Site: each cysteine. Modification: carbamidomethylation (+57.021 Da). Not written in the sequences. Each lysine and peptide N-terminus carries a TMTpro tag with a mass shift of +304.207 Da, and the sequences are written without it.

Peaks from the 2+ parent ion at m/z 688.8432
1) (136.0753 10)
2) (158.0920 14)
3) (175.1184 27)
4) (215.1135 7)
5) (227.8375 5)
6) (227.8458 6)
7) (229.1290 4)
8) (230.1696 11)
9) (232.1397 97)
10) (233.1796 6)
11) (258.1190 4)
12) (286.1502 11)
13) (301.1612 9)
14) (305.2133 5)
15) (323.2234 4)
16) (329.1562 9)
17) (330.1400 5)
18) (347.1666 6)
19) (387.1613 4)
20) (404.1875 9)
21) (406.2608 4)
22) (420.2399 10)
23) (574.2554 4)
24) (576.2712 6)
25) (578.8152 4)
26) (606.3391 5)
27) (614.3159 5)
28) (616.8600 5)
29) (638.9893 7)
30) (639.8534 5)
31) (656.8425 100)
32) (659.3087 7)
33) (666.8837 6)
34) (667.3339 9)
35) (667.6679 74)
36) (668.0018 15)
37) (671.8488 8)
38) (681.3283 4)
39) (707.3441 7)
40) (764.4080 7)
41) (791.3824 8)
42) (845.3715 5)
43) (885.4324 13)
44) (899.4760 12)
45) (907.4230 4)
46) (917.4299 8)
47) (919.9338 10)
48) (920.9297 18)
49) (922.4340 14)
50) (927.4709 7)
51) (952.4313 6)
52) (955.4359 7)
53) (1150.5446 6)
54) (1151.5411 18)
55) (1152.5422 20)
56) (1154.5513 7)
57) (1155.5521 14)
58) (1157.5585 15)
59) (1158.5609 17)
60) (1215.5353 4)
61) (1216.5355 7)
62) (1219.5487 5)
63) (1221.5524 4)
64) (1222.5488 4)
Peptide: TAETGYM(ox)QR
Estimated probability: 0.90
Not ruled out: nothing close
Molecular formula: C51[13C]7H94N14[15N]2O20S
Calculated mass: 1375.6727 Da
Backbone bonds with an ion: 5 of 8
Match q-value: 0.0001
Protein match: DNA-directed RNA polymerase III subunit RPC1 (POLR3A, O14802)
Protein positions: 865-873
Organism: Homo sapiens
Ion assignments: [(175.12, "y1"), (406.26, "b1"), (606.34, "b3"), (764.41, "b5"), (927.47, "b6"), (158.09, "y1-NH3"), (286.15, "y2-NH3"), (707.34, "y6-CH4SO"), (907.42, "y8-CH4SO"), (899.48, "a6"), (656.84, "precursor-CH4SO^2"), (136.08, "Y immonium"), (305.21, "intact tag")]

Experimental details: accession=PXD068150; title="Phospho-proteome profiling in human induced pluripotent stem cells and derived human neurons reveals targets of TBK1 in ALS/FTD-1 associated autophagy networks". This sample is of Homo sapiens origin. Proteins were subjected to digestion with trypsin. Method used for fragmentation: HCD.